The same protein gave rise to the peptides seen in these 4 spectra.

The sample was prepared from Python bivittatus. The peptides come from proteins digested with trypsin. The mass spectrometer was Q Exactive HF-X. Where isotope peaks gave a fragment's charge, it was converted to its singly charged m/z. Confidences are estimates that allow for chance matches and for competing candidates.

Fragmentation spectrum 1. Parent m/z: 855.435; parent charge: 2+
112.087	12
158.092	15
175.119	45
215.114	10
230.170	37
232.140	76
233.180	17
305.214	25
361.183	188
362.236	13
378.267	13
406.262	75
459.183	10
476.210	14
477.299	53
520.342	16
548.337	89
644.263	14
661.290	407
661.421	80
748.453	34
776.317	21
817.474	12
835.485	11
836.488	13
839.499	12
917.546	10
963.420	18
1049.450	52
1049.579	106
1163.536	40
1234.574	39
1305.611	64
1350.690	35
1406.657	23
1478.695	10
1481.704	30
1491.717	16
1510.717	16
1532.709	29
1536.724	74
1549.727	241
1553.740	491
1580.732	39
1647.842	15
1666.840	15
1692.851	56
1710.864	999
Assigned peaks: y1 +R (175.12); y2 +G (232.14); y3 +E (361.18); y4 +D (476.21); y6 +GQ (661.29); y7 +D (776.32); y10 +SSV (1049.45); b1 +[TMTpro]-T (406.26); b2 +A (477.30); b3 +A (548.34); b4 +L (661.42); b5 +S (748.45); b6 +S (835.49); b8 +VD (1049.58); y1-NH3 (158.09); y2-NH3 (215.11); y4-NH3 (459.18); y6-NH3 (644.26); b6-H2O (817.47); a1 (378.27); a3 (520.34); imm R-NH3 (112.09); whole tag (305.21)
Likeliest peptide: [TMTpro]-TAALSSVDGQDEGR, confident, 99%

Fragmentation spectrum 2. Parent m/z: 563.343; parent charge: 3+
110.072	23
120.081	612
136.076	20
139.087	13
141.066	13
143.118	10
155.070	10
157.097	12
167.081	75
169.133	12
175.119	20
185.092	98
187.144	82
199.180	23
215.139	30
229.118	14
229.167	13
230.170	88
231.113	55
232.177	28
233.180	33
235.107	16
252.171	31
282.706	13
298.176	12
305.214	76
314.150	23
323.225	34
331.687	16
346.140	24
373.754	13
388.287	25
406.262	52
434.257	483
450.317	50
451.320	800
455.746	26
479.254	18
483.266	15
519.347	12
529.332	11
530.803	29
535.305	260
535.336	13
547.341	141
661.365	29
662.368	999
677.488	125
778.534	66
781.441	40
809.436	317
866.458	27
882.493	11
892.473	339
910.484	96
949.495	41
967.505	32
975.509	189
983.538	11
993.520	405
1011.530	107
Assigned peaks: y1 +K[TMTpro] (451.32); y2++ +L (282.71); y3 +L (677.49); y4 +T (778.53); b1 +[TMTpro]-E (434.26); b2 +L (547.34); b3 +D (662.37); b4 +F (809.44); b5 +T (910.48); b6 +T (1011.53); b2-H2O (529.33); b5-H2O (892.47); b6-H2O (993.52); a1 (406.26); a2 (519.35); a4 (781.44); a5 (882.49); a6 (983.54); TL-CO internal (187.14); TL internal (215.14); LD internal (229.12); imm F (120.08); whole tag (305.21)
Likeliest peptide: [TMTpro]-ELDFTTLLK[TMTpro], confident, 99%

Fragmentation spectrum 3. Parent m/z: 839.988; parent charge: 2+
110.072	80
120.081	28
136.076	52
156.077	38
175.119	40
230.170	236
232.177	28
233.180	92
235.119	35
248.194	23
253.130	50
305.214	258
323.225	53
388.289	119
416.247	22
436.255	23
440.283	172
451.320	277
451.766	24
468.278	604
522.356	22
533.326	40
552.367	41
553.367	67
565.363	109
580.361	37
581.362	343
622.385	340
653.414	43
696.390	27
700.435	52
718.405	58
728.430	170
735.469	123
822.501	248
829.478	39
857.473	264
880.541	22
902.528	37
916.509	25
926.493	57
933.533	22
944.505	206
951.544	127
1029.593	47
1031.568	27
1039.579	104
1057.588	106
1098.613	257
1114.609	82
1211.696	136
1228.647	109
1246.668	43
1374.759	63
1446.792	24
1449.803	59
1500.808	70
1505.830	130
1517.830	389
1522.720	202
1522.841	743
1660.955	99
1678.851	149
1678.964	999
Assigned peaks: y1 +K[TMTpro] (451.32); y2 +N (565.36); y3 +G (622.39); y4 +L (735.47); y5 +S (822.50); y6 +E (951.54); y7 +F (1098.61); y8 +I (1211.70); b1 +[TMTpro]-Y (468.28); b2 +I (581.36); b3 +F (728.43); b4 +E (857.47); b5 +S (944.51); b6 +L (1057.59); b7 +G (1114.61); b8 +N (1228.65); y6-H2O (933.53); b5-H2O (926.49); b6-H2O (1039.58); a1 (440.28); a2 (553.37); a3 (700.44); a4 (829.48); a5 (916.51); a6 (1029.59); parent (1678.96); imm F (120.08); imm Y (136.08); whole tag (305.21)
Likeliest peptide: [TMTpro]-YIFESLGNK[TMTpro], confident, 99%

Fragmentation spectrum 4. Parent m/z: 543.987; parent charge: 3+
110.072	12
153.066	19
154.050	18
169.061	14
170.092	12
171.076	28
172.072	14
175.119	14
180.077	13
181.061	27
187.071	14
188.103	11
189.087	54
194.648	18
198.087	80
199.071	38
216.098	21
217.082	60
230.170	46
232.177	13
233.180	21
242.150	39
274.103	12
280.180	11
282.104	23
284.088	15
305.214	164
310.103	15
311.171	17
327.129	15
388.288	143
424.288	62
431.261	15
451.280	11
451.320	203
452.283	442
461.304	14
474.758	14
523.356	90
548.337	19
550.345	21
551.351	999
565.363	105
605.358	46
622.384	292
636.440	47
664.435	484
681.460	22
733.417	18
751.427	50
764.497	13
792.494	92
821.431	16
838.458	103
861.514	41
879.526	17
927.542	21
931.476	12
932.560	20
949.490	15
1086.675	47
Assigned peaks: y1 +K[TMTpro] (451.32); y2 +N (565.36); y3 +G (622.38); y4 +E (751.43); y5 +S (838.46); b1 +[TMTpro]-F (452.28); b2 +V (551.35); b3 +I (664.44); b4 +Q (792.49); b5 +S (879.53); y2-NH3 (548.34); y3-NH3 (605.36); y4-H2O (733.42); y5-NH3 (821.43); y6-NH3 (949.49); y6-H2O++ (474.76); b5-H2O (861.51); a1 (424.29); a2 (523.36); a3 (636.44); a4 (764.50); EG-H2O internal (169.06); GN internal (172.07); EG internal (187.07); QS-CO internal (188.10); SE-CO internal (189.09); QS-H2O internal (198.09); SE-H2O internal (199.07); QS internal (216.10); SE internal (217.08); IQ internal (242.15); SEG internal (274.10); whole tag (305.21)
Likeliest peptide: [TMTpro]-FVIQSEGNK[TMTpro], confident, 99%

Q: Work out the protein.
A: Myosin-binding protein C, cardiac-type-like (LOC103067958, A0A9F2R9T7).

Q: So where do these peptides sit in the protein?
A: FVIQSEGNK (55-63), TAALSSVDGQDEGR (283-296), ELDFTTLLK (297-305), YIFESLGNK (418-426).

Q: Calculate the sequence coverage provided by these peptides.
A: covered=41; length=673 residues; coverage=6%